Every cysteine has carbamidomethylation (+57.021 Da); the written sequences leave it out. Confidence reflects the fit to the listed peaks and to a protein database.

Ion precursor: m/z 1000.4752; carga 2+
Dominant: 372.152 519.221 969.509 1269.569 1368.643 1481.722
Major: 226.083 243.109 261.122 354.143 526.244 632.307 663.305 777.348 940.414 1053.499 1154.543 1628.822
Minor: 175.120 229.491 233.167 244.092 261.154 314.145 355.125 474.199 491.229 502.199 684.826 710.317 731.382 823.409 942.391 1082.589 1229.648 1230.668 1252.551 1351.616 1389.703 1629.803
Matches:
- [+42.0106]-SNQFLVDTIYNHGYMR (0.99)
Calculated mass: 1998.9258 Da
Explained intensity: 77%
Measured neutral mass: 1998.936 Da
Order not fixed by the main ion series: S1-N2, G13-M15
Assigned peaks: 175.12 y1, 226.08 b2-H2O, 243.11 int. NQ, 244.09 b2, 354.14 b3-H2O, 355.13 b3-NH3, 372.15 b3, 491.23 a4, 502.20 b4-NH3, 519.22 b4, 526.24 y4, 632.31 b5, 663.31 y5, 684.83 y11²⁺, 731.38 b6, 777.35 y6, 940.41 y7, 1053.50 y8, 1154.54 y9, 1252.55 y10-NH3, 1269.57 y10, 1351.62 y11-NH3, 1368.64 y11, 1481.72 y12

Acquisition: Sample details: organism: Plasmodium falciparum; strain: NF54; extract: streptavidin pull-down of biotinylated proteins; method: nanoLC-MS/MS Orbitrap Exploris 480 DDA positive mode. Proteolytic enzyme: trypsin. Tandem mass spectra were obtained by HCD.